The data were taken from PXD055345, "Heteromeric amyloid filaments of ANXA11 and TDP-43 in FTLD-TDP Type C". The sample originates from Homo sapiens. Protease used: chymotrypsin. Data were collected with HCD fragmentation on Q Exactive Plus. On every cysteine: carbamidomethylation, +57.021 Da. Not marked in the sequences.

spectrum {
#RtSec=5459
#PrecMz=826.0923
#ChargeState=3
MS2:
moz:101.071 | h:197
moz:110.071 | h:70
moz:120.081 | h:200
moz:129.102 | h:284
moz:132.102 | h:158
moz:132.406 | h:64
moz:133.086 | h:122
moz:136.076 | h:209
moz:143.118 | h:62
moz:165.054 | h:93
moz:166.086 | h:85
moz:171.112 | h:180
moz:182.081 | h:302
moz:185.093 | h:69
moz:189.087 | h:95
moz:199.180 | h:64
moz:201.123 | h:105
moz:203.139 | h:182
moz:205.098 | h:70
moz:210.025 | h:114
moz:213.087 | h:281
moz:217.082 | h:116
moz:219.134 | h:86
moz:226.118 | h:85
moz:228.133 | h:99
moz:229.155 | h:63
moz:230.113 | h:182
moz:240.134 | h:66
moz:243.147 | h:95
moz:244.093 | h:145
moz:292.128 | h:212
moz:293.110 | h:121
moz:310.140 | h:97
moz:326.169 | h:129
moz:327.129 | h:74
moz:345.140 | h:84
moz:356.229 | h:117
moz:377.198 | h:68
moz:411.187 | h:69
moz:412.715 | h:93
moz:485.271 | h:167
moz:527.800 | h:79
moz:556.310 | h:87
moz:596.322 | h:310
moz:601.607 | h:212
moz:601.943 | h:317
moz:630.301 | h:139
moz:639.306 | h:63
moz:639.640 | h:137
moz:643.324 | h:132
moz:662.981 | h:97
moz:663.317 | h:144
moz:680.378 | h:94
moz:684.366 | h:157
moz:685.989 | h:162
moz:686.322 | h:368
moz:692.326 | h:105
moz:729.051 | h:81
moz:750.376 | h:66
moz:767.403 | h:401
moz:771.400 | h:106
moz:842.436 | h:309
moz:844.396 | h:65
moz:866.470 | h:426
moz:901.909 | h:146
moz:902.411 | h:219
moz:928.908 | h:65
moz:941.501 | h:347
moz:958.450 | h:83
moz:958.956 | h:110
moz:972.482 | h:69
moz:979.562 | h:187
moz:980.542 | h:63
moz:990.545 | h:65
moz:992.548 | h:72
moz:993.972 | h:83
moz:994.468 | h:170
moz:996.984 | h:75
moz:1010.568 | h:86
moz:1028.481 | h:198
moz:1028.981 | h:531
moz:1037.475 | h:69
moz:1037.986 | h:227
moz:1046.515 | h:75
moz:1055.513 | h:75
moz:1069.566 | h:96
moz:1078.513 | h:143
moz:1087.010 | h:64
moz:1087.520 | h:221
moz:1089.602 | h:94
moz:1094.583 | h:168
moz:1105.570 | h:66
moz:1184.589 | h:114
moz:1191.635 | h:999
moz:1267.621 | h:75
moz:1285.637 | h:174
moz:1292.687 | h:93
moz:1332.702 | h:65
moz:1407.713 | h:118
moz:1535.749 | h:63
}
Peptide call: NKLEAQSAVQDTPDIVSRITQY, probability 99%
Modified residues: none; Precursor error: -2.2 ppm; Share of listed intensity explained: 53%; Cleavages seen: 19 of 21; Taxon: Homo sapiens; Order not shown by the fragments: N1-K2, R18-I19
Peak identities: 101.071 Q immonium, 136.076 Y immonium, 143.118 int AV-CO, 171.112 int AV, 182.081 y1, 185.093 int PD-CO, 189.087 int DT-CO, 213.087 int PD, 217.082 int DT, 226.118 b2-NH3, 228.133 int VQ, 230.113 int TQ, 243.147 b2, 244.093 int QD, 292.128 y2-H2O, 293.110 y2-NH3, 310.140 y2, 326.169 int PDI, 327.129 int QDT-H2O, 345.140 int QDT, 356.229 b3, 377.198 b7-H2O++, 411.187 y3, 412.715 b8-H2O++, 485.271 b4, 556.310 b5, 596.322 y10++, 643.324 b12++, 680.378 y5, 684.366 b6, 750.376 y6-NH3, 767.403 y6, 771.400 b7, 842.436 b8, 866.470 y7, 941.501 b9, 979.562 y8, 1069.566 b10, 1094.583 y9, 1184.589 b11, 1191.635 y10, 1267.621 b12-H2O, 1285.637 b12, 1292.687 y11, 1407.713 y12